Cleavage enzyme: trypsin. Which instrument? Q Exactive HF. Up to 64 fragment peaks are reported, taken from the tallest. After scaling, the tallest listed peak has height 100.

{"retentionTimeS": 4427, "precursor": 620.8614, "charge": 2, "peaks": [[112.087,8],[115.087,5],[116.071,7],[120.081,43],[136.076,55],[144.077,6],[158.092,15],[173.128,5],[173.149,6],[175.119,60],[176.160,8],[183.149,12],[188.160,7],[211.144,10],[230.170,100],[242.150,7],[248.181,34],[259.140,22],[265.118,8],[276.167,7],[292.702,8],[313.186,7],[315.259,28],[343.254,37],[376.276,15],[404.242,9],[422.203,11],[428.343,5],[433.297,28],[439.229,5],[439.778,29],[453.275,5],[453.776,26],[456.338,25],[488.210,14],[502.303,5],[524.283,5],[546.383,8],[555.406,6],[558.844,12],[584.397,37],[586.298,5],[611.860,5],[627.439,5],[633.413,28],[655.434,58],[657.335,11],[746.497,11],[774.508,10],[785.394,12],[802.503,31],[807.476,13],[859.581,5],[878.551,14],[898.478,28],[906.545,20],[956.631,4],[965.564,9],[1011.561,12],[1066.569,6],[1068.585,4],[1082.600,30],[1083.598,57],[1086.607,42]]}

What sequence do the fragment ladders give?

Precursor m/z 620.8614 at 2+ works out to 1239.708 Da neutral mass.

y series | from C-terminus | start H2O + H+ (19.018):
y1 175.119: +156.101 = R
y2 276.167: +101.048 = T
y3 439.229: +163.062 = Y
y4 586.298: +147.069 = F
y5 657.335: +71.037 = A
y6 785.394: +128.059 = Q
y7 898.478: +113.084 = L/I
From the last y ion up to MH+: 342.24 = L/I with the terminal +229.16

b ladder (N-terminus first), start = proton (1.007):
b1 343.254: +342.247 = L/I with the terminal +229.16
b2 456.338: +113.084 = L/I
b3 584.397: +128.059 = Q
b4 655.434: +71.037 = A
b5 802.503: +147.069 = F
b6 965.564: +163.061 = Y
Taking water and the last b ion from MH+ leaves 257.14 = a gap consistent with R + T

Answer: the peptide is [TMT6plex]-LLQAFYTR, with calculated mass 1239.718 Da. These steps cannot tell L from I.

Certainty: confident, 99%
Interpreted peaks: y(1) = 175.119, y(2) = 276.167, y(3) = 439.229, y(4) = 586.298, y(5) = 657.335, y(6) = 785.394, y(7) = 898.478, b(1) = 343.254, b(2) = 456.338, b(3) = 584.397, b(4) = 655.434, b(5) = 802.503, b(6) = 965.564, y(1)-17 = 158.092, y(2)-17 = 259.140, y(3)-17 = 422.203, a(1) = 315.259, a(2) = 428.343, a(4) = 627.439, a(5) = 774.508, p-18^2+ = 611.860, int. LQ = 242.150, int. YT = 265.118, int. LQA = 313.186, immonium R-17 = 112.087, immonium F = 120.081, immonium Y = 136.076, whole tag = 230.170